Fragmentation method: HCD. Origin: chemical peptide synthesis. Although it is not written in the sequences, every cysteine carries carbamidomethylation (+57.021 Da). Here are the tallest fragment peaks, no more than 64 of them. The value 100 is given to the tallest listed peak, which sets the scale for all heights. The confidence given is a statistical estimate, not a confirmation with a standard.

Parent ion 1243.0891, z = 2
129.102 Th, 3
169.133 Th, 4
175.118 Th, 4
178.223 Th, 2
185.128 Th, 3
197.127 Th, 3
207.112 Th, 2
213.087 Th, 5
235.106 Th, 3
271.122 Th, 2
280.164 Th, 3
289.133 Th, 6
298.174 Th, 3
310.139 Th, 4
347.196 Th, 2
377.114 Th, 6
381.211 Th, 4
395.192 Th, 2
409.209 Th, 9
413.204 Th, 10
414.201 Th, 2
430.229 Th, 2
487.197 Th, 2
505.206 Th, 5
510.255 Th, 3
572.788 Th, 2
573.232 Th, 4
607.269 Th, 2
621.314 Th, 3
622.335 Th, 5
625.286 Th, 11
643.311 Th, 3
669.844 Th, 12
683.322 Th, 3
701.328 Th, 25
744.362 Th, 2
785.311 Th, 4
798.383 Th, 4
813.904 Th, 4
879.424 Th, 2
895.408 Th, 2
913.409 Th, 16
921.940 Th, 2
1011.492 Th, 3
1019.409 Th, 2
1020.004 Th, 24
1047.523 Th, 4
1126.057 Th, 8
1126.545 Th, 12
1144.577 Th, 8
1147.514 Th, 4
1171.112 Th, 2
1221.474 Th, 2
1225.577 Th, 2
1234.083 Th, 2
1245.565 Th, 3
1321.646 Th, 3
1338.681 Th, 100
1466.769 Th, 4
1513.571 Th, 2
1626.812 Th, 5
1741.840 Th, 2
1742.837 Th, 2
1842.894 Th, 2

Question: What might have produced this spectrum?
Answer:
1. SFPDPVTDCKPPPPAQEFQTAR 0.99

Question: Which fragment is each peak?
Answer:
| m/z | ion |
|---|---|
| 169.133 | int. PV-CO |
| 175.118 | y1 |
| 197.127 | int. PV |
| 207.112 | a2 |
| 213.087 | int. PD |
| 235.106 | b2 |
| 280.164 | int. PVT-H2O |
| 289.133 | int. CK |
| 298.174 | int. PVT |
| 310.139 | int. PDP |
| 377.114 | int. TDC |
| 409.209 | int. PDPV |
| 413.204 | int. DPVT |
| 505.206 | int. TDCK |
| 510.255 | int. PDPVT |
| 573.232 | int. PVTDC |
| 621.314 | y11²⁺ |
| 622.335 | y5 |
| 625.286 | int. PDPVTD |
| 643.311 | b6 |
| 669.844 | y12²⁺ |
| 701.328 | int. PVTDCK |
| 744.362 | b7 |
| 813.904 | y14²⁺ |
| 879.424 | y7 |
| 921.940 | y16²⁺ |
| 1011.492 | y18-NH3²⁺ |
| 1019.409 | b9 |
| 1020.004 | y18²⁺ |
| 1047.523 | y9 |
| 1126.057 | y20²⁺ |
| 1126.545 | y10-H2O |
| 1144.577 | y10 |
| 1147.514 | b10 |
| 1234.083 | parent-H2O²⁺ |
| 1321.646 | y12-NH3 |
| 1338.681 | y12 |
| 1466.769 | y13 |
| 1626.812 | y14 |
| 1741.840 | y15 |
| 1742.837 | y15 iso1 |
| 1842.894 | y16 |